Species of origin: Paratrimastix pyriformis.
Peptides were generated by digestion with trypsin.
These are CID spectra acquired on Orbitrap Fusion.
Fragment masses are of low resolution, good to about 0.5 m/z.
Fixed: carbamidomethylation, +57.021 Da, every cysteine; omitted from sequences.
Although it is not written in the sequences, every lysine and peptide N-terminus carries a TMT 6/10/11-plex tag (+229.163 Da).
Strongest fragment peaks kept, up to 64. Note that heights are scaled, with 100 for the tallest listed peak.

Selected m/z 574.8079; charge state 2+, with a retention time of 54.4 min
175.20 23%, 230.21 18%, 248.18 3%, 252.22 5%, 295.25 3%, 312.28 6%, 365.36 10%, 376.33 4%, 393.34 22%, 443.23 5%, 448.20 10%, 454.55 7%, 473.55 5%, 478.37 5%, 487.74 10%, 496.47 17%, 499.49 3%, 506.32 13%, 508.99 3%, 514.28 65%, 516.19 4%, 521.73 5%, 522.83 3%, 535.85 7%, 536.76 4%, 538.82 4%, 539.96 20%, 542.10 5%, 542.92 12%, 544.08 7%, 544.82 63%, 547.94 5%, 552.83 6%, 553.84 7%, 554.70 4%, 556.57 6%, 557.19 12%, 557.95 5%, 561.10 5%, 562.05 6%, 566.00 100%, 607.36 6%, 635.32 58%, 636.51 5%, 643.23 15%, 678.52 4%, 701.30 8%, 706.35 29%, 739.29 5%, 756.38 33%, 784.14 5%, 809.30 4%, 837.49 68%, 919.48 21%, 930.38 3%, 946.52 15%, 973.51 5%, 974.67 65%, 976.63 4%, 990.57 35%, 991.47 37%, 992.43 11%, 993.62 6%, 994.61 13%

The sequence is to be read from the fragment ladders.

A neutral mass of 1147.601 Da follows from the precursor at m/z 574.8079 with charge 2+.

Here is the y series, read from the C-terminus and starting from water plus a proton (19.018):
y1 175.20: +156.18 = R
y2 312.28: +137.08 = H
y3 443.23: +130.95 = M
y4 514.28: +71.05 = A
y5 643.23: +128.95 = E
y6 756.38: +113.15 = L/I
What is left from the last y ion to MH+: 392.23 = Y with the terminal +229.16

Take a proton (1.007) as the start and read the b series from the N-terminus:
b1 393.34: +392.33 = Y with the terminal +229.16
b2 506.32: +112.98 = L/I
b3 635.32: +129.00 = E
b4 706.35: +71.03 = A
b5 837.49: +131.14 = M
b6 974.67: +137.18 = H
What is left from the last b ion to MH+ less water: 155.93 = R

Matched to YLEAMHR, 1147.601 Da calc. These steps cannot tell L from I.

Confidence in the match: 0.99
Annotated peaks:
mz,ion
175.20,y1
295.25,y2-NH3
312.28,y2
365.36,a1
393.34,b1
443.23,y3
478.37,a2
487.74,b6²⁺
506.32,b2
514.28,y4
566.00,p-H2O²⁺
607.36,a3
635.32,b3
636.51,b3 isotope
643.23,y5
706.35,b4
739.29,y6-NH3
756.38,y6
837.49,b5
946.52,a6
974.67,b6